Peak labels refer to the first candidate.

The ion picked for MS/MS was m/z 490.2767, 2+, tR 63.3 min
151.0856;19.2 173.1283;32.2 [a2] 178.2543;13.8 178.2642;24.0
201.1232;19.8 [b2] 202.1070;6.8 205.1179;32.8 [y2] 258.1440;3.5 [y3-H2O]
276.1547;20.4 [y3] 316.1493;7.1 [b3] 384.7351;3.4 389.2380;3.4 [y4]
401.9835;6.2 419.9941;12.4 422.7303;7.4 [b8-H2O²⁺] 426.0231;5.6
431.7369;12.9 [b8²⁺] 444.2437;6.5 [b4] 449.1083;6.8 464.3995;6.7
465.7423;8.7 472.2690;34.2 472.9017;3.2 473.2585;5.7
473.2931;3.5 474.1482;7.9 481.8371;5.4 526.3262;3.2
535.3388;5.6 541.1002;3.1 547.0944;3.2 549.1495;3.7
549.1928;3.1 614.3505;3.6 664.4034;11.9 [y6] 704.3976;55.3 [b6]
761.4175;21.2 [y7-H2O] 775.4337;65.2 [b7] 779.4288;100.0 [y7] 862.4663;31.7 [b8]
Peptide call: SLDKFLASV, probability 99%
Modifications: none
Molecular formula: C45H74N10O14
Explained intensity: 68%
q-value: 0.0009
Source protein: Hemoglobin subunit alpha (HBA1, P69905)
Order taken from the database: S1-L2

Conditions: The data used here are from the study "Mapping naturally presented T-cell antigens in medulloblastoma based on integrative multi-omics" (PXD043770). Sample species: Homo sapiens. Sample details: material: brain tumor tissue; clinical group: medulloblastoma; extract: HLA class I immunoprecipitation (W6/32). A protease was not used on the sample before the peptides were measured. The fragmentation method was CID, and the measurements were made on Orbitrap Fusion Lumos.